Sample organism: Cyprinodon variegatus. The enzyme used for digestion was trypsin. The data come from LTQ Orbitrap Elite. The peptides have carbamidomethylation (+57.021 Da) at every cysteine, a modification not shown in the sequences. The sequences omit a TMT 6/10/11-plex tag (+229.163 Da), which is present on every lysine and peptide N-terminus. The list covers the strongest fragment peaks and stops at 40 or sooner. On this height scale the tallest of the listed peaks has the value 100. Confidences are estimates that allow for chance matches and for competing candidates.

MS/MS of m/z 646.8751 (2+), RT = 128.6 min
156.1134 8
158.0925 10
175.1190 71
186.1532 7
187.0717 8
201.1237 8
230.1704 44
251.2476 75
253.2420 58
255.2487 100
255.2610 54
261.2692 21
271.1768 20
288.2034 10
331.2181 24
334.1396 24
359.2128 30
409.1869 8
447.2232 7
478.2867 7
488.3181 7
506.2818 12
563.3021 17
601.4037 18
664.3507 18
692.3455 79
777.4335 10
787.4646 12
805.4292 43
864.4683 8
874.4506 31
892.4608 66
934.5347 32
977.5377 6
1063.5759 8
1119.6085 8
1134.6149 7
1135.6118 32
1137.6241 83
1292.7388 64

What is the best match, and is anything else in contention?
EFGELSIIR, 0.99

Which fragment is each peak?
b4: 692.3455
y1: 175.1190
b6: 892.4608
p: 1292.7388
tag ion: 230.1704
b5: 805.4292
y8: 934.5347
b6-H2O: 874.4506
b1: 359.2128
int(FGE): 334.1396
a1: 331.2181
y2-NH3: 271.1768
a4: 664.3507
y5: 601.4037
b3: 563.3021
y7: 787.4646
b2: 506.2818
y1-NH3: 158.0925
a5: 777.4335
y2: 288.2034
int(LS): 201.1237
a6: 864.4683
int(GE): 187.0717
a2: 478.2867
y4: 488.3181
int(FGEL): 447.2232

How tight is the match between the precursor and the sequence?
With a calculated m/z of 646.8742, the error comes to +1.4 ppm.

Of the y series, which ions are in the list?
y1, y2, y4, y5, y7 and y8.

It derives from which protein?
glutathione transferase (A0A3Q2FE54), residues 43 to 51.

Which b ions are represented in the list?
b1, b2, b3, b4, b5 and b6.